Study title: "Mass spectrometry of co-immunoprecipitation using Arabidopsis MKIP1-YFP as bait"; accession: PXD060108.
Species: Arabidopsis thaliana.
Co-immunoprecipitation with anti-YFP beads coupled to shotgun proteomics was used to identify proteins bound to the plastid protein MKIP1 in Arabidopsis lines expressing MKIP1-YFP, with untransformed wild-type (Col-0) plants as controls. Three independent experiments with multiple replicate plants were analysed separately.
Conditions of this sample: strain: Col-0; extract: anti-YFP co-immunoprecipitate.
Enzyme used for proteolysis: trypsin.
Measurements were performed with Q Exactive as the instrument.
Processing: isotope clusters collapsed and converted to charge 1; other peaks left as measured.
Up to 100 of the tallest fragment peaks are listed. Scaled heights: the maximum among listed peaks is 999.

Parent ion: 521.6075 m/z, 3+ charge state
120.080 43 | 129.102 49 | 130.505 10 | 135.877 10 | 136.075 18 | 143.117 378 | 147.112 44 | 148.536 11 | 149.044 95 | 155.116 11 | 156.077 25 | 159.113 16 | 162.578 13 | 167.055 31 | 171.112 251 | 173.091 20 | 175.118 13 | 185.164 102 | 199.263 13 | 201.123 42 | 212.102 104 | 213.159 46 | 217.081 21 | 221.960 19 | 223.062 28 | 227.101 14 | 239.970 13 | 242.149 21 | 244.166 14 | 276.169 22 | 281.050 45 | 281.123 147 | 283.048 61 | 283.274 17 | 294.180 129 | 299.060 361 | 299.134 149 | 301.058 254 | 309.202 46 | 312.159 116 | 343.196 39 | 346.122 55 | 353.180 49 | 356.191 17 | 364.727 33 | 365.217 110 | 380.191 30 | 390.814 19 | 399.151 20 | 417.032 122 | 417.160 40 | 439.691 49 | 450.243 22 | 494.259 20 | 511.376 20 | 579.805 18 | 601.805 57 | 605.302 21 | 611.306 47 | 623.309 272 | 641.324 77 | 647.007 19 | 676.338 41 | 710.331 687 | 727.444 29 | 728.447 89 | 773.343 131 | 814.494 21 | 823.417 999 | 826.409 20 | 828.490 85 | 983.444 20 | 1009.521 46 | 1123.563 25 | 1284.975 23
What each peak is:
823.417: y7
710.331: y6
143.117: a2
171.112: b2
299.134: PNS internal
281.123: PNS-H2O internal
294.180: y2
365.217: y3
212.102: PN internal
185.164: VL-CO internal
641.324: b7
601.805: y11-H2O 2+
346.122: SEE internal
129.102: y1-H2O
213.159: VL internal
1009.521: y9
147.112: y1
120.080: imm. F
201.123: LS internal
417.160: SEEA internal
343.196: b4
1123.563: y10
276.169: y2-H2O
242.149: b3
217.081: SE internal
173.091: AT internal
494.259: y4
Best hit: AVATPNSVLSEEAFK, 99%
Calculated monoisotopic mass: 1561.7988 Da
Explained intensity: 60%
Backbone bonds with an ion: 12 of 14
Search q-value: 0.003
Termini: one end was not made by the enzyme
Residues whose order the peaks leave open: A1-V2, S10-E11